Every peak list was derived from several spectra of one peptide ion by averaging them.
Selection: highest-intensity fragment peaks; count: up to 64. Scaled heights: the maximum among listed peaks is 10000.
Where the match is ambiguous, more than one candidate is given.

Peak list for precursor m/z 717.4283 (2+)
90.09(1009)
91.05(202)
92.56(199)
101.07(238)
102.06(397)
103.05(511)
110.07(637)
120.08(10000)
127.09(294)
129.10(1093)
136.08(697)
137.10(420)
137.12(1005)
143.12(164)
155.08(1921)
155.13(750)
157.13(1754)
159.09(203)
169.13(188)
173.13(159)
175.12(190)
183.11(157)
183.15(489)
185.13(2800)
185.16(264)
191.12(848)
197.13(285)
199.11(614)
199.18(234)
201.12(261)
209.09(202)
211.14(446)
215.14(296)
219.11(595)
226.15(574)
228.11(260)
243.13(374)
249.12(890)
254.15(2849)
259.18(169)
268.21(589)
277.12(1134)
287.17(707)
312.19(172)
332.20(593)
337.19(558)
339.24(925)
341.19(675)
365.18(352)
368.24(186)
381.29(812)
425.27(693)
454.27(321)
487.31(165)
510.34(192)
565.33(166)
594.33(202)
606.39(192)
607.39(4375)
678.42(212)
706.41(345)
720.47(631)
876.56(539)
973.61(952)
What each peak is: 155.13 is y1 +K[Label:13C(6)15N(2)] | 268.21 is y2 +L | 381.29 is y3 +L | 510.34 is y4 +E | 607.39 is y5 +P | 720.47 is y6 +I | 876.56 is y8 +GV | 973.61 is y9 +P | 487.31 is y9 2+ | 185.13 is b2 +LA | 332.20 is b3 +F | 137.12 is y1-H2O | 157.13 is a2 | 127.09 is internal PG-CO | 155.08 is internal PG | 183.15 is internal IP-CO | 191.12 is internal AF-CO | 211.14 is internal IP | 215.14 is internal EL-CO | 219.11 is internal AF | 243.13 is internal EL | 249.12 is internal FE-CO | 254.15 is internal PGV | 277.12 is internal FE | 102.06 is Imm-E | 120.08 is Imm-F
Assignment: LAFEPGVIPELLK[Label:13C(6)15N(2)] (prob. 99%)
Share of listed intensity explained: 71% | Bonds covered: 10 of 12 | From protein: Histidine biosynthesis bifunctional protein HisB (hisB, P06987) | Organism: Escherichia coli | Order not fixed by the main ion series: L1-A2, G6-V7

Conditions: Taxonomy: Escherichia coli. Method used for fragmentation: HCD.